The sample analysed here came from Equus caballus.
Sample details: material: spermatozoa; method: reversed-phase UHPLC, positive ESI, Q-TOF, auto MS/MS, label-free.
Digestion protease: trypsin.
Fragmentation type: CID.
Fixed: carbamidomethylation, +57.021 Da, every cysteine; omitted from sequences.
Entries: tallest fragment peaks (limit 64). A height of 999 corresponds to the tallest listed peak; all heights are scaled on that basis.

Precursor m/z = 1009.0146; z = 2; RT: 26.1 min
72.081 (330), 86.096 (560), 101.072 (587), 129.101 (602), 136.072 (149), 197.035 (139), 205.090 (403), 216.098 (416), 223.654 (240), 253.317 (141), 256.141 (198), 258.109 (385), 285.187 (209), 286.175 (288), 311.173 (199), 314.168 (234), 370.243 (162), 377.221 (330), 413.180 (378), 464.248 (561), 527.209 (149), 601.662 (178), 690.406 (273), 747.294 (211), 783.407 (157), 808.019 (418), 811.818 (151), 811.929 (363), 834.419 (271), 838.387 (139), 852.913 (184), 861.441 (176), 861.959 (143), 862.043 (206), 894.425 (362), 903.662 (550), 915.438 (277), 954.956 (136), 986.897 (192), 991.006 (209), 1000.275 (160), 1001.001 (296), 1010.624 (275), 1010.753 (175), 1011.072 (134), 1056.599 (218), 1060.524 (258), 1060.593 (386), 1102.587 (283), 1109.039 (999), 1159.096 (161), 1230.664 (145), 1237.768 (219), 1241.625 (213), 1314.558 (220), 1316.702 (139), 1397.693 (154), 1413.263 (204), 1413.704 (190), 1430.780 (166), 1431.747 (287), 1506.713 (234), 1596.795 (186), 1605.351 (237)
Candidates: {"ISQEEAEKPWELLSVMK": 0.90}
Mods: none
Molecular formula: C90H145N21O29S
Calculated mass: 2016.0238 Da
Mass error: -4.5 ppm
Cleavages seen: 4 of 16
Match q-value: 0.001
Labelled peaks:
377.221	y3
464.248	y4
1102.587	y9
1430.780	y12
915.438	b8
129.101	y1-H2O
311.173	b3-H2O
861.441	b15-H2O++
72.081	immonium V
86.096	immonium L/I
101.072	immonium Q